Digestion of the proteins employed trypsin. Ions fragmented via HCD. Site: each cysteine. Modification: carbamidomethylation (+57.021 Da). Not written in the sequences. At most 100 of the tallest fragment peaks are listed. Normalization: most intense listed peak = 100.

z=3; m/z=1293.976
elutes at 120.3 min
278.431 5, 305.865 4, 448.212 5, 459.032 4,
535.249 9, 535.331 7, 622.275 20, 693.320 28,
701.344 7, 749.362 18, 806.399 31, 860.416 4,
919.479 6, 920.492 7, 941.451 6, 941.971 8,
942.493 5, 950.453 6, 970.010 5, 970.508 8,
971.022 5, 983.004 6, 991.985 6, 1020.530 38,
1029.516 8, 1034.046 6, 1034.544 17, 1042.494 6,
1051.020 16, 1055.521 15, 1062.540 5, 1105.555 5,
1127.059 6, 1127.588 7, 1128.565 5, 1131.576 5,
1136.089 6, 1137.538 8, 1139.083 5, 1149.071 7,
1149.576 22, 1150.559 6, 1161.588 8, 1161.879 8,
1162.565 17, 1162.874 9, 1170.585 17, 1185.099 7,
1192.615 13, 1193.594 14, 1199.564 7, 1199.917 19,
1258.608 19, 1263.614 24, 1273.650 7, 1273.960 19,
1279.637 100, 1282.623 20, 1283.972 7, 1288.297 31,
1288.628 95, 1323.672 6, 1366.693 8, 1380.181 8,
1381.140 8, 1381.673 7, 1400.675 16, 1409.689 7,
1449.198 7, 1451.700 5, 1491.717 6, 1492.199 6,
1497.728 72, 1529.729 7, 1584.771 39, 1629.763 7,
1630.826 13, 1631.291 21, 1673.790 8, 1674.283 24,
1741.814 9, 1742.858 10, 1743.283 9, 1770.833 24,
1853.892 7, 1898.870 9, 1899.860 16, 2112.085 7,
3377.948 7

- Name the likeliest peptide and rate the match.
  #1 (+43.01)-LKLHSFESHKDEIFQVQWSPHNETILASSGTDR - confident

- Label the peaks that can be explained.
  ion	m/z
y4	448.212
y5	535.249
b4	535.331
y6	622.275
y7	693.320
y14++	749.362
y8	806.399
y9	919.479
y17-NH3++	941.451
b15++	941.971
b16-NH3++	983.004
y10	1020.530
b17++	1055.521
b9-NH3	1105.555
y11-H2O	1131.576
y11	1149.576
y21++	1193.594
y12	1263.614
precursor-NH3+++	1288.297
precursor-NH3+++ iso1	1288.628
y13	1400.675
y26++	1491.717
y14	1497.728
y15	1584.771
y28++	1629.763
y30++	1741.814
y16	1770.833
y32-NH3++	1853.892
y17	1898.870
y17 iso1	1899.860

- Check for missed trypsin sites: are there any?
  2, located after K2 and K10.

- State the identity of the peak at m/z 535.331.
  The identity of the m/z 535.331 peak is b4: the first 4 residues (LKLH), charge 1+.